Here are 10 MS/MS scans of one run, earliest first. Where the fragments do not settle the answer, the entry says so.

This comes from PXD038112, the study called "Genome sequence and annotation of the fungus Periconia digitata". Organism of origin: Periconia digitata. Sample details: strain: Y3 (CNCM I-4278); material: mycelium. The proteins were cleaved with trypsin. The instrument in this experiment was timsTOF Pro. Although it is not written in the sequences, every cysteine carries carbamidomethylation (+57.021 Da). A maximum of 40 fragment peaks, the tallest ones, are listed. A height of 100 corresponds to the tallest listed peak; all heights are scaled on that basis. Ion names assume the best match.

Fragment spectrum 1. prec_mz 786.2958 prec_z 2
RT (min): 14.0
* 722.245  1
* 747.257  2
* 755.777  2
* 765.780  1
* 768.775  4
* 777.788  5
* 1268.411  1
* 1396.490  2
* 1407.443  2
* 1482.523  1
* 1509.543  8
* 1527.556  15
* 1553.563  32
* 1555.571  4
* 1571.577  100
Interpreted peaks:
1268.411	y11-NH3+
1396.490	y12-NH3+
1407.443	b13-H2O+
777.788	parent-NH3++
1571.577	parent+
Match: TGQVDGYSYTDANK with an iron(III) ion in place of three protons (+52.911 Da) (unlocalised), weak

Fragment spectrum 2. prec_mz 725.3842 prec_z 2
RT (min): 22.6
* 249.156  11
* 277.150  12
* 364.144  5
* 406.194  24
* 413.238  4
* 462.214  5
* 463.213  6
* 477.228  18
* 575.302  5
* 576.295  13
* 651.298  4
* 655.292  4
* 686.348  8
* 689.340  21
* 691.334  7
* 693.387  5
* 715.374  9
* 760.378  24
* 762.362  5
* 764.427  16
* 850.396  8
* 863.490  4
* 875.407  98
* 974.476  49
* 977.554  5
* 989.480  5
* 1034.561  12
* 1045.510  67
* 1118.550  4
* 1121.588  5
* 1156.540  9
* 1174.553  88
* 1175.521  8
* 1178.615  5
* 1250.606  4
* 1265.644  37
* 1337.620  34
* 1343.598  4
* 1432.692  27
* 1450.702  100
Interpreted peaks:
693.387	y6+
764.427	y7+
863.490	y8+
977.554	y9+
1034.561	y10+
1121.588	y11+
1178.615	y12+
1265.644	y13+
686.348	b8+
Match: AISGSGNVAQYAALK, strong
Theoretical neutral mass: 1448.7623 Da
Protein match: Glutamate dehydrogenase (PDIGIT_LOCUS11818, A0A9W4UM32)
Taxon: Periconia digitata

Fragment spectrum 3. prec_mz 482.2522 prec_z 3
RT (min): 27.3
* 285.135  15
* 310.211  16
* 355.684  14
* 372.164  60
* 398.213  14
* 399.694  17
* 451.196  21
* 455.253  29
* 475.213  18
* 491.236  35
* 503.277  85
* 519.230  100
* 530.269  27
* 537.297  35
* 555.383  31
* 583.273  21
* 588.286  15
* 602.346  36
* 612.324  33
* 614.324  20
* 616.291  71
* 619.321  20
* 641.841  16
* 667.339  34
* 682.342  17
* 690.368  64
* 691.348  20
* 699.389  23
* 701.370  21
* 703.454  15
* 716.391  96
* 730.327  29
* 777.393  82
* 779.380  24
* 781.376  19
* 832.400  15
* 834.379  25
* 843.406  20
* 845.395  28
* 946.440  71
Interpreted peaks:
503.277	y4+
602.346	y5+
716.391	y6+
537.297	y9++
372.164	b3+
519.230	b4+
843.406	b7+
455.253	y8-NH3++
491.236	a4+
Match: YAHFPINVNIEK, very strong
Theoretical neutral mass: 1443.7510 Da
Protein match: Large ribosomal subunit protein uL6 alpha-beta domain-containing protein (PDIGIT_LOCUS110, A0A9W4XJ65)
Taxon: Periconia digitata

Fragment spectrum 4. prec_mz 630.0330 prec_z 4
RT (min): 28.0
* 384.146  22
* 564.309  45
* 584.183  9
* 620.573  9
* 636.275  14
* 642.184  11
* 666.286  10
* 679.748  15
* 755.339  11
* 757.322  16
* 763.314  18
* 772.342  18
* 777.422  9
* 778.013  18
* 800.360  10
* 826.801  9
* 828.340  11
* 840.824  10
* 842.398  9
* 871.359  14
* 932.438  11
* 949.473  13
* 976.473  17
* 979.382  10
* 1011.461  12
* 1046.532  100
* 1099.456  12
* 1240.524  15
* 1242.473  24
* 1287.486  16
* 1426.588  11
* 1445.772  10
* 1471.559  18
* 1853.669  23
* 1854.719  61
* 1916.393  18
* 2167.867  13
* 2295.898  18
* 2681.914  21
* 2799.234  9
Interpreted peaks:
564.309	y5+
777.422	y7+
949.473	y9+
1046.532	y10+
679.748	b12++
1471.559	b13+
1854.719	b17+
932.438	y9-NH3+
Match: SVEMHHTSLPEGLPGDNVGFNVK + an iron(III) ion in place of three protons (+52.911 Da) (site open), weak

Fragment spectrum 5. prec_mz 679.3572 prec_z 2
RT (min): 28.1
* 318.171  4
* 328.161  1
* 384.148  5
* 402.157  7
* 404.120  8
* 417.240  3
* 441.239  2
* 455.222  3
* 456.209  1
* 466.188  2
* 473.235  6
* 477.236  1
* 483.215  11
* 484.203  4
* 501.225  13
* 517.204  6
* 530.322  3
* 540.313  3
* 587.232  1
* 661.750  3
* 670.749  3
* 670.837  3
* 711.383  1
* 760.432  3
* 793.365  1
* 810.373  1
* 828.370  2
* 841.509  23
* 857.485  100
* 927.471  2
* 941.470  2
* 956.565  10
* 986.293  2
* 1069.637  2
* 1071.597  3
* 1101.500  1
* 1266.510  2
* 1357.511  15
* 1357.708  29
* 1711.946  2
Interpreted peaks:
318.171	y3+
841.509	y8+
404.120	b3+
517.204	b4+
670.837	parent-NH3++
1357.708	parent+
Match: CENIPIVLTGNK, very weak

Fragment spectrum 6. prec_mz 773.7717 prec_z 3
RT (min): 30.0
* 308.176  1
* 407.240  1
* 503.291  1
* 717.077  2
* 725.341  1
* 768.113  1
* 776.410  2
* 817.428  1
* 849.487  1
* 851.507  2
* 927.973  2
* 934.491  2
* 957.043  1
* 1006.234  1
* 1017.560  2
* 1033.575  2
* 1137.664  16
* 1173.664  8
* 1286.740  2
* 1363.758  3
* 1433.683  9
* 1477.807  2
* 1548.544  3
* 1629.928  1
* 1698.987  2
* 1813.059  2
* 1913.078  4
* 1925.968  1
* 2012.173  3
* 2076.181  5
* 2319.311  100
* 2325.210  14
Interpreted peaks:
849.487	y7+
1173.664	y10+
1286.740	y11+
1698.987	y16+
1913.078	y18+
957.043	y18++
2012.173	y19+
717.077	y20+++
308.176	b3+
407.240	b4+
1033.575	b11+
2076.181	b20+
768.113	parent-NH3+++
2319.311	parent+
Match: LGHVTIAQGGVLPNIHQNLLPK, strong
Theoretical neutral mass: 2318.3223 Da
Protein match: Histone H2A (PDIGIT_LOCUS12072, A0A9W4UQ42)
Taxon: Periconia digitata

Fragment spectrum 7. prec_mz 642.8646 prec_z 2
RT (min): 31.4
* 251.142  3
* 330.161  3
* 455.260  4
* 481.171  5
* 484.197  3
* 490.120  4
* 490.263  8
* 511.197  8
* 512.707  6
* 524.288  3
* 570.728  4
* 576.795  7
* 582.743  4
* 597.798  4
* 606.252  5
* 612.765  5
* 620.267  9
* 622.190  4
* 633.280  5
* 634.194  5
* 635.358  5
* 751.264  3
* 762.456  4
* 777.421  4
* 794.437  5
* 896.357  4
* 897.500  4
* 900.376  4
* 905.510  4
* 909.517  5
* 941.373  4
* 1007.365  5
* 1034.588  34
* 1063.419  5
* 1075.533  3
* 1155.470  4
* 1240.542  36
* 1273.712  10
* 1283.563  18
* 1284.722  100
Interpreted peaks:
1034.588	y9+
762.456	b7+
909.517	b8+
455.260	b8++
Match: HLVAIDIFTQK, very weak

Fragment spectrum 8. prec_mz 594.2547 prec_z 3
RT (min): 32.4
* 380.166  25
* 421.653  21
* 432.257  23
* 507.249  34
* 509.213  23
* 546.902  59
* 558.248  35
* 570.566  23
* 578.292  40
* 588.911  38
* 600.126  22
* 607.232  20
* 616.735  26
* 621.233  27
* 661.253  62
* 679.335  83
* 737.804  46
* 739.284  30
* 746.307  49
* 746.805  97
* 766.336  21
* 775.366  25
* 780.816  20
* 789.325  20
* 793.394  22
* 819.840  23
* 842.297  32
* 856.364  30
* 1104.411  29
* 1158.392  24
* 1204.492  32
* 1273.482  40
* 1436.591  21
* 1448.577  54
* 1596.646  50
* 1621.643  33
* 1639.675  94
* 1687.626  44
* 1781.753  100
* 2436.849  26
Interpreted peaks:
578.292	y5+
679.335	y6+
793.394	y7+
661.253	y12++
746.307	y14++
819.840	y15++
775.366	y7-H2O+
616.735	y11-H2O++
737.804	y14-NH3++
1621.643	y15-NH3+
Match: AAFGLAEAGFNTACISK with an iron(III) ion in place of three protons (+52.911 Da); the site is not settled, weak

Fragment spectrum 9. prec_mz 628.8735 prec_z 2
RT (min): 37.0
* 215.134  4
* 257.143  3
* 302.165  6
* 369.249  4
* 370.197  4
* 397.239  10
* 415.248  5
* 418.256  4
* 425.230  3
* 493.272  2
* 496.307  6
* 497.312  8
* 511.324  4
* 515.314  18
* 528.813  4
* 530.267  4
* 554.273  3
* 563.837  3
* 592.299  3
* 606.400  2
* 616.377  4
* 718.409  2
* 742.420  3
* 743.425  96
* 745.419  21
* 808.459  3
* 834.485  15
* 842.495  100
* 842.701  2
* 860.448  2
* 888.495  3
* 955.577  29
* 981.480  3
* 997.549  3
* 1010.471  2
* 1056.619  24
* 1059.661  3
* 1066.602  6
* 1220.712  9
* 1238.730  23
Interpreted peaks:
418.256	y4+
515.314	y5+
743.425	y7+
842.495	y8+
955.577	y9+
1056.619	y10+
528.813	y10++
302.165	b3+
415.248	b4+
742.420	b7+
497.312	y5-H2O+
397.239	b4-H2O+
496.307	b5-H2O+
Match: SLTLVDLPGLTK, strong
Theoretical neutral mass: 1255.7388 Da
Protein match: dynamin GTPase (PDIGIT_LOCUS4544, A0A9W4U8X1)
Taxon: Periconia digitata

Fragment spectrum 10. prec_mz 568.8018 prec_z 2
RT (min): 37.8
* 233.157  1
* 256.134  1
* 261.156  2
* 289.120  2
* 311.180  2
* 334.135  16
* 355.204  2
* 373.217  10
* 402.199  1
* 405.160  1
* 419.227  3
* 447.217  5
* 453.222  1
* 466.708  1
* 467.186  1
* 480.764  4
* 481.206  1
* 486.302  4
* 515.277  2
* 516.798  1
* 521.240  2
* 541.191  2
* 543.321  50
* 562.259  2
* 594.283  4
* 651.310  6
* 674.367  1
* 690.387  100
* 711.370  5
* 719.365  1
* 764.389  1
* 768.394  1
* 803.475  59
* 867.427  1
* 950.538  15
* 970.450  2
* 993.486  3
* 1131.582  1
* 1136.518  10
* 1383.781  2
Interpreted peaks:
373.217	y3+
486.302	y4+
543.321	y5+
690.387	y6+
803.475	y7+
950.538	y8+
334.135	b3+
447.217	b4+
594.283	b5+
651.310	b6+
764.389	b7+
355.204	y3-H2O+
419.227	a4+
261.156	int. FL
Match: DAFLFGIPTR, very strong
Theoretical neutral mass: 1135.6026 Da
Protein match: Flavodoxin-like domain-containing protein (PDIGIT_LOCUS4620, A0A9W4U8N4)
Taxon: Periconia digitata